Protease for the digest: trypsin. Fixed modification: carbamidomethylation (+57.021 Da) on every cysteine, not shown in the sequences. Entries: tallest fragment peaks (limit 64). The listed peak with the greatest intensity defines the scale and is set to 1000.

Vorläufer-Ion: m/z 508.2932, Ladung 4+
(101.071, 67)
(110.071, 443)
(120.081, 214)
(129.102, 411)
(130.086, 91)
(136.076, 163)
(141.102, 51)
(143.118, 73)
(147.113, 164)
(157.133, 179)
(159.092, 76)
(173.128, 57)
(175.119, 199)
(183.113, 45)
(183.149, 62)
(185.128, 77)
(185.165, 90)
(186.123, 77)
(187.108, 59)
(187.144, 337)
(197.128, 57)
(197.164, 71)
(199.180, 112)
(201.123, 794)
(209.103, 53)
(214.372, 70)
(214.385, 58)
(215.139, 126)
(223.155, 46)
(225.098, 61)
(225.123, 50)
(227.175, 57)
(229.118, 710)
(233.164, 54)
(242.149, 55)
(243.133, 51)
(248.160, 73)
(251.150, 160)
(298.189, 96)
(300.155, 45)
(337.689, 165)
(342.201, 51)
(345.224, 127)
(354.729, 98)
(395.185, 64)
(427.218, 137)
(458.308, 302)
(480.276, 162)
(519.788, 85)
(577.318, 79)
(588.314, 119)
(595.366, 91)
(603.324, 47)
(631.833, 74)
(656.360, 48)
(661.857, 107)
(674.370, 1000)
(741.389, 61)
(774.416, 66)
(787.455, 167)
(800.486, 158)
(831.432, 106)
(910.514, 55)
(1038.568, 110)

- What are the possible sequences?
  {"KLLQSVVSHGASDLHLVAR": "very high"}

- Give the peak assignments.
  - imm. H, 110.071
- y4, 458.308
- y1, 175.119
- y3, 345.224
- y11²⁺, 588.314
- y10, 1038.568
- b13²⁺, 661.857
- y6²⁺, 354.729
- y5²⁺, 298.189
- y5, 595.366
- y10²⁺, 519.788
- y12²⁺, 631.833
- imm. Q, 101.071
- y15²⁺, 774.416
- y8, 910.514
- b4-H2O²⁺, 233.164

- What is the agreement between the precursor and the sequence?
  That is an error of +0.2 ppm, since the calculated m/z is 508.2931.

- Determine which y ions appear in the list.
  y1, y3, y4, y5, y6, y8, y10, y11, y12 and y15.